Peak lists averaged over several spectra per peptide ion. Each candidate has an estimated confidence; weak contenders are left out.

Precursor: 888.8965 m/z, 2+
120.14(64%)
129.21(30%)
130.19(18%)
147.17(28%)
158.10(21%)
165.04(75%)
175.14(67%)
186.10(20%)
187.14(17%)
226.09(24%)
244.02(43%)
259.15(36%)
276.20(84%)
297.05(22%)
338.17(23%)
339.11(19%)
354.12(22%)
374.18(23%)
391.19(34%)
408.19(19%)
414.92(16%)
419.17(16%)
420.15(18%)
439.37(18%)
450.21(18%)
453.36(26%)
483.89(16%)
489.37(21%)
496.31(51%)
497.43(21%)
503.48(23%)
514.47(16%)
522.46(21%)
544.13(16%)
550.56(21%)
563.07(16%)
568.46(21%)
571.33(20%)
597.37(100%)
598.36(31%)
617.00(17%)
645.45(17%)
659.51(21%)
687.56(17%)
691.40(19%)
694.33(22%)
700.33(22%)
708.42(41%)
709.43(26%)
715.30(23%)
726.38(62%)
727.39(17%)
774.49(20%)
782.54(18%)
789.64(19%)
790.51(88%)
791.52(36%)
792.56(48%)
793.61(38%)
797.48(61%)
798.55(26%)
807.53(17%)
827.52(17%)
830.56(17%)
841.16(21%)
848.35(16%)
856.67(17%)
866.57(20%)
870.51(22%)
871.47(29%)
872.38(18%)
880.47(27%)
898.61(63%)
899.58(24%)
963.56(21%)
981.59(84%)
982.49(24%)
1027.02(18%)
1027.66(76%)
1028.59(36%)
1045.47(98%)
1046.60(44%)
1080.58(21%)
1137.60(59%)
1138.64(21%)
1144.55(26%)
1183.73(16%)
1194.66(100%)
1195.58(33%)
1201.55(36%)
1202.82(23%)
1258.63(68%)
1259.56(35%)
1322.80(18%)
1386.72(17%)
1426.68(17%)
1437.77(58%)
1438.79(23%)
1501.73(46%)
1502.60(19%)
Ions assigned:
- 175.14: y1
- 259.15: b2-NH3
- 276.20: b2
- 338.17: y2
- 374.18: b3-NH3
- 391.19: b3
- 439.37: y3
- 496.31: y4
- 497.43: y4 isotope
- 597.37: y5
- 598.36: y5 isotope
- 708.42: y6-H2O
- 715.30: b7-NH3
- 726.38: y6
- 727.39: y6 isotope
- 797.48: y7
- 798.55: y7 isotope
- 898.61: y8
- 899.58: y8 isotope
- 1045.47: y9
- 1046.60: y9 isotope
- 1144.55: y10
- 1201.55: y11
- 1258.63: y12
- 1259.56: y12 isotope
- 1386.72: y13
- 1501.73: y14
- 1502.60: y14 isotope
Top candidate: FQDQGGVM[Oxidation]TAETGTYR (firm)
PTMs: oxidation on M8
Monoisotopic mass: 1775.7785 Da
Matched intensity: 37%

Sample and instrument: Species sampled: Zea mays. The fragmentation method was HCD. MS2 resolution: low (0.5 m/z tolerance).